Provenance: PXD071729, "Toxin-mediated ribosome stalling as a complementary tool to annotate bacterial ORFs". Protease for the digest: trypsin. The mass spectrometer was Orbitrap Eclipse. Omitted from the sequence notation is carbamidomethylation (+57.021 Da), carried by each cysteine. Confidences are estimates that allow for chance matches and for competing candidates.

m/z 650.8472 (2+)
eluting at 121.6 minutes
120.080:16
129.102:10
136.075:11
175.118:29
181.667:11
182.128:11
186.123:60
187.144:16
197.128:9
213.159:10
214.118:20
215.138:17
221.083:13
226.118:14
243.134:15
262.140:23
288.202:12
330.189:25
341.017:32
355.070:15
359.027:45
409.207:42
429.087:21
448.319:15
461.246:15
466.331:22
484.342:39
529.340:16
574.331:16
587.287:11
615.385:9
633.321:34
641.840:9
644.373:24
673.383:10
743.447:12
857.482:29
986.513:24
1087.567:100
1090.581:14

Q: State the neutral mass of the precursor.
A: 1299.680 Da = 2 × (m/z − 1.00728).

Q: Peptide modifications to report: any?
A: Modifications to report: none.

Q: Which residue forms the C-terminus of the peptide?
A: R, arginine.

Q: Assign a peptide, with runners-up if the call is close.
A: NVTENVDQIIR
Conf.: secure, 99%
Also possible: nothing close

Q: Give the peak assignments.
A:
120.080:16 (none)
129.102:10 (none)
136.075:11 (none)
175.118:29 (y1)
181.667:11 (none)
182.128:11 (none)
186.123:60 (a2)
187.144:16 (none)
197.128:9 (none)
213.159:10 (none)
214.118:20 (b2)
215.138:17 (none)
221.083:13 (none)
226.118:14 (none)
243.134:15 (none)
262.140:23 (none)
288.202:12 (y2)
330.189:25 (none)
341.017:32 (none)
355.070:15 (none)
359.027:45 (none)
409.207:42 (none)
429.087:21 (none)
448.319:15 (none)
461.246:15 (none)
466.331:22 (none)
484.342:39 (none)
529.340:16 (y4)
574.331:16 (none)
587.287:11 (none)
615.385:9 (none)
633.321:34 (none)
641.840:9 (precursor-H2O++)
644.373:24 (y5)
673.383:10 (none)
743.447:12 (y6)
857.482:29 (y7)
986.513:24 (y8)
1087.567:100 (y9)
1090.581:14 (none)

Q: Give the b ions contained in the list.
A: b2.

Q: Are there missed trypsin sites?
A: No site was missed.